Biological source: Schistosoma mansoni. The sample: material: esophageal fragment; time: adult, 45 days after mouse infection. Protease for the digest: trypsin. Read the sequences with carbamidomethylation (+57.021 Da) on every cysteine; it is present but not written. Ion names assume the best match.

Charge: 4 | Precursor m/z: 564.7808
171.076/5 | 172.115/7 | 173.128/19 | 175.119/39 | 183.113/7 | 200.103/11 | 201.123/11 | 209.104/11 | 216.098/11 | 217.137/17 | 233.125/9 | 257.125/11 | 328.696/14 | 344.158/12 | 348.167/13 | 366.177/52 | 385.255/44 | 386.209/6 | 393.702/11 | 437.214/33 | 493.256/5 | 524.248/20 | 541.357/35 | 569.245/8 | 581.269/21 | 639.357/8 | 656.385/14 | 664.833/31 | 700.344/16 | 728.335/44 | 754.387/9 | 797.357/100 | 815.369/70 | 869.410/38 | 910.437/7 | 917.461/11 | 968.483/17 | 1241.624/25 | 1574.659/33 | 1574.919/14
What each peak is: 175.12 y1+ +R, 385.26 y3+ +PI, 541.36 y4+ +R, 656.39 y5+ +D, 328.70 y5++, 386.21 y6++ +D, 493.26 y8++ +VD, 1241.62 y11+ +GAQ, 664.83 y12++ +S, 366.18 b3+ +DLH, 437.21 b4+ +A, 524.25 b5+ +S, 581.27 b6+ +G, 728.34 b7+ +F, 815.37 b8+ +S, 639.36 y5-NH3+, 754.39 y6-NH3+, 869.41 y7-NH3+, 968.48 y8-NH3+, 348.17 b3-H2O+, 797.36 b8-H2O+, 201.12 a2+, 700.34 a7+, 200.10 internal AQ, 209.10 internal HA, 216.10 internal ASG, 257.13 internal GAQ, 344.16 internal SGAQ
Putative peptide: DLHASGFSLSGAQVDDDRPIR
Certainty: confident
Modified residues: none | Molecular formula: C95H150N30O34 | Mass error: +0.5 ppm | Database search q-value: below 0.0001 | Observed mass: 2255.094 Da | Order not shown by the fragments: D1-H3, G11-Q13, V14-D15, P19-I20